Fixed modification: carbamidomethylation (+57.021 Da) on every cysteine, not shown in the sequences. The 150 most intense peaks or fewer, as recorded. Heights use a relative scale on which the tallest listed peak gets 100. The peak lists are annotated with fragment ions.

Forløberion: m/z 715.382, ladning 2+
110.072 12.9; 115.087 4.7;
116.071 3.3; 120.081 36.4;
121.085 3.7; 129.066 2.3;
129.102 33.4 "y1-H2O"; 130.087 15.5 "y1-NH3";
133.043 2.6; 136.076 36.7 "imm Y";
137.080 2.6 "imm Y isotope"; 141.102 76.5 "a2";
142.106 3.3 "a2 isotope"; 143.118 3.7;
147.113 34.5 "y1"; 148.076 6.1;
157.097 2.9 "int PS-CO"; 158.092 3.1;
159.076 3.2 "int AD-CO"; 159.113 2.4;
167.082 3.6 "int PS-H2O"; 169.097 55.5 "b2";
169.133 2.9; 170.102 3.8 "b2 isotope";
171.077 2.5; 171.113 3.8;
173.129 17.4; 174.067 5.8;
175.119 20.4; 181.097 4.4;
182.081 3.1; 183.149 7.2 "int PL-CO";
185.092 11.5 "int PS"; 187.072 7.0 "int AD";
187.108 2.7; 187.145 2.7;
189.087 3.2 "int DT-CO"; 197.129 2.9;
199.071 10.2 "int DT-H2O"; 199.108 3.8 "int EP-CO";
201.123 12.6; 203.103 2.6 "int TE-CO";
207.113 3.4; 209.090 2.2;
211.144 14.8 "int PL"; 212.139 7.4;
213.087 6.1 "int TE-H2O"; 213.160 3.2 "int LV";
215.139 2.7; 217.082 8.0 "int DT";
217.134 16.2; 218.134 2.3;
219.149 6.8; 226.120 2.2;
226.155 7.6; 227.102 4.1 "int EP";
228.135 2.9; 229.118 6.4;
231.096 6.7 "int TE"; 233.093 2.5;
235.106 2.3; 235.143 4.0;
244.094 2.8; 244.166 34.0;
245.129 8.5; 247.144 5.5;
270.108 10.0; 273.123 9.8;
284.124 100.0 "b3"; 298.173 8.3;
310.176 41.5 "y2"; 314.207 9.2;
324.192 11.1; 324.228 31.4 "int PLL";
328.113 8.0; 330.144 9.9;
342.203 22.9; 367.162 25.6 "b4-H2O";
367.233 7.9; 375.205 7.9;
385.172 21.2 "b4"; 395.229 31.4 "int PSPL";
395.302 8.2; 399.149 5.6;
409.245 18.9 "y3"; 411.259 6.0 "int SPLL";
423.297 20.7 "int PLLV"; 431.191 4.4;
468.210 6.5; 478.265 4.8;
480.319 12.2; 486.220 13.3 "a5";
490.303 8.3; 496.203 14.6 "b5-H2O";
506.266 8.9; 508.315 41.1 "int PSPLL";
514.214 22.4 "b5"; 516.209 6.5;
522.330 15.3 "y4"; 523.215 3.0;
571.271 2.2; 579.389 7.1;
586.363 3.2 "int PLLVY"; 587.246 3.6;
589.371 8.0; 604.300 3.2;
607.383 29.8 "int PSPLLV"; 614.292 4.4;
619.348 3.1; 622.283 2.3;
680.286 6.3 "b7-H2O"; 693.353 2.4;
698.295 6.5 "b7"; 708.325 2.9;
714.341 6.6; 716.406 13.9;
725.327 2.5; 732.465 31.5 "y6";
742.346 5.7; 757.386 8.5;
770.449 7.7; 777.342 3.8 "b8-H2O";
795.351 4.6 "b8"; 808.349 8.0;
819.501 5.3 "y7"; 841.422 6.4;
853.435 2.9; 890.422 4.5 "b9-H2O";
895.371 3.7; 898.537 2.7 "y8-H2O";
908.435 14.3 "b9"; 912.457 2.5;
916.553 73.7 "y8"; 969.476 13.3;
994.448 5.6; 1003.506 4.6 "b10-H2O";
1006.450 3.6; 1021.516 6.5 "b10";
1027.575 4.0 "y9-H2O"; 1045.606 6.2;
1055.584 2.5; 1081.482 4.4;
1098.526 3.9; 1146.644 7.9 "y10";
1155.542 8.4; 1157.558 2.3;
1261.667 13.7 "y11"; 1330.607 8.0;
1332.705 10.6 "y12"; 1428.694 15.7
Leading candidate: PADTEPSPLLVYK
ID confidence: confident
Elemental formula: C66H104N14O21 | Monoisotopic mass: 1428.7500 Da | Matched intensity: 61% | Backbone bonds with an ion: 12 of 12 | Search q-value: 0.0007 | Observed mass: 1428.749 Da

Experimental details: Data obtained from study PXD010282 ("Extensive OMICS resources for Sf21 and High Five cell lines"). Species in the dataset: Spodoptera frugiperda and Trichoplusia ni. Sample conditions: strain: Sf21; material: cells; extract: tryptic peptides, high pH reversed-phase prefractionated; method: MaxQuant Andromeda peak list, HCD FTMS. Proteins were cut into peptides with trypsin. Peaks come from MaxQuant's processed lists, in which most multiply charged fragments are given as 1+.